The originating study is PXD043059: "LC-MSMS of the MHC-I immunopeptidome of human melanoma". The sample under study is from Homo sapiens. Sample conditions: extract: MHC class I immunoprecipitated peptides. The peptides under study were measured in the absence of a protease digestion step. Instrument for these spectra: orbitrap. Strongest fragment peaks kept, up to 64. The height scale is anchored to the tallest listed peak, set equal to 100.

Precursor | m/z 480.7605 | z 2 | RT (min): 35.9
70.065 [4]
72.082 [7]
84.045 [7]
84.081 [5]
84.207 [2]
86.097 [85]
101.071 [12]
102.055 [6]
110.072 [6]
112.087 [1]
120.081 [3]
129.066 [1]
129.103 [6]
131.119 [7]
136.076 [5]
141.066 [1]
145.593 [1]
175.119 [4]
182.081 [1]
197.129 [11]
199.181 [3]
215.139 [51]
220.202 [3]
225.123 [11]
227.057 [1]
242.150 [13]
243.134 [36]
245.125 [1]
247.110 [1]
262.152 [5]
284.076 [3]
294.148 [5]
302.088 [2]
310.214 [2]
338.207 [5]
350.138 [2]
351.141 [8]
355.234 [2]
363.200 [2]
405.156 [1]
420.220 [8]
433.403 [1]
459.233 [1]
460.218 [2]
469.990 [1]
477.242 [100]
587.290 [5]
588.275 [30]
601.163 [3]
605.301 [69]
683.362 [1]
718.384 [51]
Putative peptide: ELLQGGTSR
Certainty: high, 99%
Modifications: none
Elemental formula: C39H69N13O15
Theoretical neutral mass: 959.5036 Da
Error: +3.0 ppm
Explained intensity: 84%
Backbone bonds with an ion: 7 of 8
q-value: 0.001
Neutral mass: 959.506 Da
Stretches of unproven order: E1-L2
Explained peaks: imm. E-H2O 84.045, imm. L/I 86.097, imm. Q 101.071, a1 102.055, imm. R-NH3 112.087, y1 175.119, a2 215.139, b2-H2O 225.123, internal LQ 242.150, b2 243.134, y2-NH3 245.125, y2 262.152, y6-H2O^2+ 294.148, b3-H2O 338.207, internal LLQ 355.234, y3 363.200, y4 420.220, y5-H2O 459.233, y5-NH3 460.218, y5 477.242, y6-H2O 587.290, y6-NH3 588.275, y6 605.301, y7 718.384